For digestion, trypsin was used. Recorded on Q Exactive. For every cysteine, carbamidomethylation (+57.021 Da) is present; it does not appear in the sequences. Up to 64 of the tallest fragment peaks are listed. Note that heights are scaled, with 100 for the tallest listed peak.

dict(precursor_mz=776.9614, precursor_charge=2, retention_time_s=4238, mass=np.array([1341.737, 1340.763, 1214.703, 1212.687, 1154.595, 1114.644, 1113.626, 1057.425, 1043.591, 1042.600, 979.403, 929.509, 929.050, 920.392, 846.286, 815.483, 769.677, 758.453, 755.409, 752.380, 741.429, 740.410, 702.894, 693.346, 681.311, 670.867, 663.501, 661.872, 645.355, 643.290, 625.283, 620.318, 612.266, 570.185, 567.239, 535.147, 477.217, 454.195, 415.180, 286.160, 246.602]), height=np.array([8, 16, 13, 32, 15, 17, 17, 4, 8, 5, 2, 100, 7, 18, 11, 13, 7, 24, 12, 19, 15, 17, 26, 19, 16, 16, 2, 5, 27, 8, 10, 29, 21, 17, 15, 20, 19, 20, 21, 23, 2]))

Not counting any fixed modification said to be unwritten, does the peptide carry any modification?
Yes (deamidation on N11).

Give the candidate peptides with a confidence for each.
{"IVQVALNGLEN[Deamidated]ILR": "fairly confident, 85%", "IVQVALN[Deamidated]GLENILR": "doubtful, 5%"}
The site of the modification is ambiguous.

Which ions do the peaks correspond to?
- 929.509: y(8)
- 1212.687: y(11)
- 645.355: y(5)
- 758.453: y(6)
- 415.180: internal GLEN[Deamidated]
- 1113.626: y(10)
- 670.867: y(12)++
- 1340.763: y(12)
- 661.872: y(12)-H2O++
- 1042.600: y(9)

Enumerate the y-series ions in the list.
y5, y6, y8, y9, y10, y11 and y12.